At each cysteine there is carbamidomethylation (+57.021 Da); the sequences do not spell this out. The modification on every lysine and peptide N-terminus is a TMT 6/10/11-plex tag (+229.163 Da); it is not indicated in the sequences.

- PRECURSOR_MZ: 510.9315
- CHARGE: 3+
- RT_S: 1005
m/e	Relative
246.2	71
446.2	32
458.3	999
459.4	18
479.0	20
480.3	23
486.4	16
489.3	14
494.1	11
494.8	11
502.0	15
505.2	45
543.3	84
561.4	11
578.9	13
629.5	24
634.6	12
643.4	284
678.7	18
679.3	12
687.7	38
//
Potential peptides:
#1 NNLNREDAEAR: confident, 99%
Precursor error: -1.5 ppm; Matched intensity: 86%; Cleavages seen: 3 of 10; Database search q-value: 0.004; Protein match: Dephospho-CoA kinase domain-containing protein (Dcakd, Q8BHC4); Neutral mass: 1529.773 Da; Order not fixed by the main ion series: N1-N2, L3-D7, A8-E9, A10-R11
Peak annotations:
y2	246.2
y4	446.2
b2	458.3
b2 iso1	459.4
precursor-H2O^3	505.2
b7^2 or a3	543.3
b9^2	643.4

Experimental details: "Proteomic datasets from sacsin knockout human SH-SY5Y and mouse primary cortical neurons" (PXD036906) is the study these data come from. Sample: Mus musculus. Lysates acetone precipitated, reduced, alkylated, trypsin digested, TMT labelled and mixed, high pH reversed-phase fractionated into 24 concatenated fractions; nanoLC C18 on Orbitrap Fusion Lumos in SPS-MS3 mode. Digestion was done with trypsin. Ion dissociation was performed by CID. Fragments were measured at unit resolution, so match them within 0.5 m/z.